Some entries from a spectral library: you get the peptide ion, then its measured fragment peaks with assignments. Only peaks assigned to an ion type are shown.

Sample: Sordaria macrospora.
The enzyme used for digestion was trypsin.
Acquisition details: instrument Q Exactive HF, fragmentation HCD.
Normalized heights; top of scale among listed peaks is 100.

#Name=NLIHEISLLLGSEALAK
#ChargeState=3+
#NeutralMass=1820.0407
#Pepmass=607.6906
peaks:
129.103[12] y1-H2O
130.087[7] y1-NH3
147.113[6] y1
200.140[11] a2
218.149[24] y2
228.135[8] b2
267.110[9] internal HE
288.118[9] internal SEA
331.233[8] y3
345.141[24] internal GSEA
380.193[6] internal IHE
478.275[21] b4
618.346[7] y6
675.370[100] y7
720.397[23] b6
788.451[52] y8
789.431[57] b7-H2O
807.434[35] b7
902.513[48] b8-H2O
920.516[29] b8
1033.601[25] b9
Posterior probability: 99%

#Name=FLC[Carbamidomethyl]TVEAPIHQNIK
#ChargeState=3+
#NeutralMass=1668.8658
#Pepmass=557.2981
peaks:
120.081[100] Imm-F
129.102[9] y1-H2O
130.087[3] y1-NH3
133.043[12] Imm-C(cam)
147.113[3] y1
173.129[13] internal TV-CO
201.124[10] internal TV
229.118[3] internal VE
233.165[39] a2
234.091[12] internal C[Carbamidomethyl]T-CO
244.075[9] internal C[Carbamidomethyl]T-H2O
261.159[5] b2
262.085[9] internal C[Carbamidomethyl]T
330.166[3] internal TVE
343.144[3] internal C[Carbamidomethyl]TV-H2O
361.154[2] internal C[Carbamidomethyl]TV
380.170[2] internal HQN
639.359[10] y5
703.393[3] internal PIHQNI
849.499[21] y7
920.531[7] y8
1049.566[8] y9
1148.642[4] y10
Posterior probability: 99%

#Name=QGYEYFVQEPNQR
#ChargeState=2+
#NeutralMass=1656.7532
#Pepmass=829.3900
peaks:
136.076[100] Imm-Y
168.077[28] b2-H2O
175.119[88] y1
293.112[30] internal YE
311.140[14] internal YF
332.126[16] b3-NH3
349.151[18] b3
461.168[79] b4-NH3
497.247[17] y4-NH3
514.272[98] y4
643.315[34] y5
765.352[61] y12++
771.371[70] y6
870.438[87] y7
1017.510[75] y8
1180.568[64] y9
1309.595[16] y10
1310.605[18] y10 isotope
Posterior probability: 99%

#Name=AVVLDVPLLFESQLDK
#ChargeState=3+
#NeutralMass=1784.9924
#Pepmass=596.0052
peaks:
129.103[14] y1-H2O
143.118[100] a2
147.113[12] y1
171.113[67] b2
262.140[26] y2
270.182[31] b3
328.185[62] internal VLD
375.225[15] y3
427.255[9] internal VVLD
498.293[35] b5
590.315[39] y5
719.361[51] y6
866.424[82] y7
979.506[32] y8
1189.650[24] y10
Posterior probability: 99%